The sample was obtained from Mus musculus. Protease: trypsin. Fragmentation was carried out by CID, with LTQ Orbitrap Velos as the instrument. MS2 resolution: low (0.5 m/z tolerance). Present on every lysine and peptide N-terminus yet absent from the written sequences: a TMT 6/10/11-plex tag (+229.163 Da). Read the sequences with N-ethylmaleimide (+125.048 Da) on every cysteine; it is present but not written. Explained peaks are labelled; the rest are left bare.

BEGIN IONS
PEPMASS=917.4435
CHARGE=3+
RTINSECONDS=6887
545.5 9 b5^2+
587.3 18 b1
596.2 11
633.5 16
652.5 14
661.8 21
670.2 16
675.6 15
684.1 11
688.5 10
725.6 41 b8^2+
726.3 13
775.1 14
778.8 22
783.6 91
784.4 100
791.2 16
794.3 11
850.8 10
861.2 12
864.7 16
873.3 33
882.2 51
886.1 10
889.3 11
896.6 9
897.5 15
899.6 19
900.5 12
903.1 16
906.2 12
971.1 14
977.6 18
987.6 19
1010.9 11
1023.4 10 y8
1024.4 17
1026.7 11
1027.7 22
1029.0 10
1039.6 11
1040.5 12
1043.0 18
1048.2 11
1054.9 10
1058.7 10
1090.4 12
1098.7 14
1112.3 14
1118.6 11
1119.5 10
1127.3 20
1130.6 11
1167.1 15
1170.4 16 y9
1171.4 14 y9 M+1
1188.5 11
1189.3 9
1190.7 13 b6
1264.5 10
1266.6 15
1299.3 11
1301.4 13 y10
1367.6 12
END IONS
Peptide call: KMEELTMQMFNMEDDMLR
Probability correct: 90%
Modified residues: only the fixed ones | Molecular formula: C110[13C]8H194N26[15N]2O36S5 | Precursor mass error: +2.3 ppm | Explained intensity: 12% | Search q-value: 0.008 | Source protein: Inhibitor of nuclear factor kappa-B kinase-interacting protein (Ikbip, Q9DBZ1) | Position in protein: 293-310 | Neutral mass: 2749.309 Da | Residues whose order the peaks leave open: M2-L5, M7-Q8, N11-R18